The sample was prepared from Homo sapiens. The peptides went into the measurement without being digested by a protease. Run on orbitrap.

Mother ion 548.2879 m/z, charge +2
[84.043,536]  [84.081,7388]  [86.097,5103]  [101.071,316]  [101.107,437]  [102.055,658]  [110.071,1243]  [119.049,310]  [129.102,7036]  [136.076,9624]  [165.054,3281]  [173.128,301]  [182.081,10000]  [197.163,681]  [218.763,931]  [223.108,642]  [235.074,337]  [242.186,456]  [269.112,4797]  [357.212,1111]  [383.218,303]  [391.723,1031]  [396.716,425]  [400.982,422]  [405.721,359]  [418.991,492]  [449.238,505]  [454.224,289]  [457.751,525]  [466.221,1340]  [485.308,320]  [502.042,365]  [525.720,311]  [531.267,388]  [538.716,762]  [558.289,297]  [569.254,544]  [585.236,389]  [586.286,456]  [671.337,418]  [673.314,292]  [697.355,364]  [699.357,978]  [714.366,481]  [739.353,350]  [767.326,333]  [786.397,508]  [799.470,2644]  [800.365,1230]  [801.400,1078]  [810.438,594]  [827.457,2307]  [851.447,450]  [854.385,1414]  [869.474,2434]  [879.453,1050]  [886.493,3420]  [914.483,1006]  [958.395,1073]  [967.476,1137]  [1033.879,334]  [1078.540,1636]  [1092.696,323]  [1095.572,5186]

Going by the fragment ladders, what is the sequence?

Neutral mass 1094.561 Da (precursor m/z 548.2879, 2+).

y ions, from the C-terminus, starting at water plus a proton (19.018):
y1 182.081: +163.063 = Y
y2 269.112: +87.031 = S
y? 739.353: +470.241 = a stretch that the mass alone does not identify
y? 854.385: +115.032 = D
y? 967.476: +113.091 = L/I
Last y ion to MH+: 128.09 = K

We read the b series from the N-terminus, starting from a proton (1.007):
b2 242.186: +241.179 = a gap that may be K + L/I (this step gives no order)
b3 357.212: +115.026 = D
b4 485.308: +128.096 = K
b6 714.366: +229.058 = a gap that may be D + N (this step gives no order)
b7 827.457: +113.091 = L/I
b8 914.483: +87.026 = S
Remaining mass between the last b ion and MH+ - H2O: 163.07 = Y

Partial sequence: KLDK<gap 229.058>LSY. L = Leu or Ile.

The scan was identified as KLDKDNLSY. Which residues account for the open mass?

229.058 = DN (calculated 229.070)
The whole peptide comes to 1094.561 Da, against 1094.561 measured.

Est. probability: 99%
Ion assignments:
182.08 y1
136.08 Y immonium
84.08 K-NH3 immonium
86.10 L/I immonium
269.11 y2
886.49 a8
799.47 a7
827.46 b7
854.39 y7
967.48 y8
357.21 b3
914.48 b8
810.44 b7-NH3
457.75 b8++
449.24 b8-NH3++
714.37 b6
242.19 b2
101.11 a1
697.36 b6-NH3
405.72 b7-NH3++
739.35 y6
485.31 b4